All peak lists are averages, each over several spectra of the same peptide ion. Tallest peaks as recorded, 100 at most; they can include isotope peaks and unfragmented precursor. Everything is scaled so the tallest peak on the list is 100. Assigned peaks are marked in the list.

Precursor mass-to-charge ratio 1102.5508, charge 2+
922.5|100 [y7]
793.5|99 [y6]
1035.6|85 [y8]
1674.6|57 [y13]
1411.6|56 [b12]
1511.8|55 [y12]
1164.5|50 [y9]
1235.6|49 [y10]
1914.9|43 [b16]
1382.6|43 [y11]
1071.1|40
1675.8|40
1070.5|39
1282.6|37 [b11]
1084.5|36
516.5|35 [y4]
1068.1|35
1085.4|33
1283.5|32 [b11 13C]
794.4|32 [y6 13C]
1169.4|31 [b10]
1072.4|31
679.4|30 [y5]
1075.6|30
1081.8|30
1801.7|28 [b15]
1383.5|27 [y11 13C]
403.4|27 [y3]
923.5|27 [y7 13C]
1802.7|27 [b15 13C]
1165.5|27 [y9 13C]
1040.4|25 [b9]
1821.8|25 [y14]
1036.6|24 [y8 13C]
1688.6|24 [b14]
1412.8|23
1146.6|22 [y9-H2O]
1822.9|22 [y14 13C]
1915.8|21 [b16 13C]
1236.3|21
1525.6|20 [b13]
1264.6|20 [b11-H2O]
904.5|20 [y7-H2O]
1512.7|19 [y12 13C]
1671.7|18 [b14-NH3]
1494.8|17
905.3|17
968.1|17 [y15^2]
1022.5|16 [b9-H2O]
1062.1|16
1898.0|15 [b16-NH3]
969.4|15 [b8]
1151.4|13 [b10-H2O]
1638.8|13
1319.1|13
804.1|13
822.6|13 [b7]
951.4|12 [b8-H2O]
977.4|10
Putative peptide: LGVLFYEM(ox)AELENYLIDR [0.99]
Mods: oxidation on M8
Formula: C101H154N22O31S
Backbone bonds with an ion: 14 of 17
Taxon: Schizosaccharomyces pombe
Residues the ladder does not order: L1-V3, D17-R18

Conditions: The sample analysed here came from Schizosaccharomyces pombe. Fragmentation was carried out by CID. Fragments were measured at unit resolution, so match them within 0.5 m/z.